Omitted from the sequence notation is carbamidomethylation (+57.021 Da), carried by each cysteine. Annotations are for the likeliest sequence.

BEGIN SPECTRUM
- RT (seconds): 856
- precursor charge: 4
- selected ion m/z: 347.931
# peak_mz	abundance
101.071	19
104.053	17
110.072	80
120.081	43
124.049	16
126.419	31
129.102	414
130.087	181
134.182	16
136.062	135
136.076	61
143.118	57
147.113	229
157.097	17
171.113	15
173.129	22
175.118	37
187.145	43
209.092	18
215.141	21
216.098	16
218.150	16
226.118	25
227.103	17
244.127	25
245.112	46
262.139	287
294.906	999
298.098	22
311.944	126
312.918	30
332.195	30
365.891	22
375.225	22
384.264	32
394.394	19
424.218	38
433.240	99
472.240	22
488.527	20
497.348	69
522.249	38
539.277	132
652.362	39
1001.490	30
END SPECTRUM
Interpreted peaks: 147.113: y1+, 262.139: y2+, 375.225: y3+, 539.277: b4+, 652.362: b5+, 129.102: y1-H2O+, 130.087: y1-NH3+, 244.127: y2-H2O+, 245.112: y2-NH3+, 472.240: y4-NH3+, 522.249: b4-NH3+, 104.053: imm. M, 110.072: imm. H
First choice: KLCHLM(ox)TNIDK (confidence 99%)
Mods: oxidation on M6 | Calculated mass: 1387.6952 Da | Cleavages seen: 5 of 10 | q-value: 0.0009 | Measured neutral mass: 1387.695 Da
Further peaks fit a co-eluting peptide: GKVVLITGGAK, 3+, precursor 348.23. Ions: 218.150: y2+, 332.195: y4+, 384.264: b4+, 433.240: y5+, 497.348: b5+

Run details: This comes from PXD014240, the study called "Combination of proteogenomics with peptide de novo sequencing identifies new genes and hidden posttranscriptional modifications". Derived from Sordaria macrospora. Sample conditions: strain: R19027 (wild type); genotype: wild type; genome: PRJNA391581; material: mycelium; time: 7 days; medium: BMM liquid medium; method: trypsin digestion, pH 8. Protease used: trypsin.